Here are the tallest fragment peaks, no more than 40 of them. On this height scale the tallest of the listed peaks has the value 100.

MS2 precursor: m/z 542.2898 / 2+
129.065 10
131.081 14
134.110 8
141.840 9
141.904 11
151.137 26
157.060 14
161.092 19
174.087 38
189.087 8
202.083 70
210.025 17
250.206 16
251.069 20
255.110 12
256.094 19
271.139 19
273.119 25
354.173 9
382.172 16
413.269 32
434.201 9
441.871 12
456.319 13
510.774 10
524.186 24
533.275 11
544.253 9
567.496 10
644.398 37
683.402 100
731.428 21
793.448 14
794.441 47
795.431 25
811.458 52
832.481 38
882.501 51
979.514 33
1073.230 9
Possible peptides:
  NSAQGNVYVK[Label:2H(4)] (99%)
Molecular formula: C46H70[2H]4N14O16 | Theoretical neutral mass: 1082.5658 Da | Matched intensity: 56% | Bond coverage: 6 of 9 | Protein: RNA-binding protein 39 (RBM39, Q14498) | Protein's organism: Homo sapiens
Ions assigned: y6 = 683.402, b2 = 202.083, y7 = 811.458, y8 = 882.501, y7-NH3 = 794.441, a2 = 174.087, y3 = 413.269, y1 = 151.137, b3 = 273.119, b3-NH3 = 256.094, int. GNV = 271.139, y2 = 250.206, b3-H2O = 255.110, int. GNVY = 434.201, y1-NH3 = 134.110

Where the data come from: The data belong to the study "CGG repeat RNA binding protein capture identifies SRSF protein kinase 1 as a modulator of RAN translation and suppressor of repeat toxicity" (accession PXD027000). Biological source: Homo sapiens. Sample conditions: strain: HEK293T; material: cells; extract: FLAG pull-down of PP7-tagged RNA. Proteolysis was carried out with trypsin. Spectra were recorded on Orbitrap Fusion using HCD fragmentation.